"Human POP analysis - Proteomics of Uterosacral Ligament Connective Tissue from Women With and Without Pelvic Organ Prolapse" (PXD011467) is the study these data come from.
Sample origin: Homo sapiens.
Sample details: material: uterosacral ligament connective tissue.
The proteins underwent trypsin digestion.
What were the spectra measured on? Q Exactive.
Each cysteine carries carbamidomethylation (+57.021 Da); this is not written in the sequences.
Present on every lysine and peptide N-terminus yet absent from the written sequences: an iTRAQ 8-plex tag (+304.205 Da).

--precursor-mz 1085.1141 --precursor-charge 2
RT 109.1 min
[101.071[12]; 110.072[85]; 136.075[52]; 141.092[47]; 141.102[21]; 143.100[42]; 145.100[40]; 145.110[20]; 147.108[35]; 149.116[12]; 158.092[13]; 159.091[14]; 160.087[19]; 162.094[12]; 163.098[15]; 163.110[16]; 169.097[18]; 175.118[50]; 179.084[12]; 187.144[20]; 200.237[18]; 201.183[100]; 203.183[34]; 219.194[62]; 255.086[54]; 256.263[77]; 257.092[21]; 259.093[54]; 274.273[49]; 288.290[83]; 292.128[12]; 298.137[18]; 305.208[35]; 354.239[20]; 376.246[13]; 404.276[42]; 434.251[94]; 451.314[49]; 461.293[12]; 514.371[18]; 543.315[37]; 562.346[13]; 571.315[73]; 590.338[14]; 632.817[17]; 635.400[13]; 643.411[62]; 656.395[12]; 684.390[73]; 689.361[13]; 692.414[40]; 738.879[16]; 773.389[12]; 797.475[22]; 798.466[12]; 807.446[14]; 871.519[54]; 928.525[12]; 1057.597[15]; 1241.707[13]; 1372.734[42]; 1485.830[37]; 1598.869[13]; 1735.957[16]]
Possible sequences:
* EHLLMALADLDELLIR (confidence 99%)
Mods: only the fixed ones
Calculated mass: 2168.2182 Da
Precursor mass error: -2.1 ppm
Explained intensity: 35%
Observed mass: 2168.214 Da
Order not shown by the fragments: A6-L7, A8-D9, L10-D11
Matched peaks: b(1) 434.251 | imm(H) 110.072 | b(2) 571.315 | b(3) 684.390 | y(5) 643.411 | y(7) 871.519 | y(1) 175.118 | y(12) 1372.734 | y(13) 1485.830 | a(2) 543.315 | b(4) 797.475 | y(4) 514.371 | y(15) 1735.957 | y(9) 1057.597 | y(11) 1241.707 | y(1)-NH3 158.092 | a(3) 656.395 | b(5) 928.525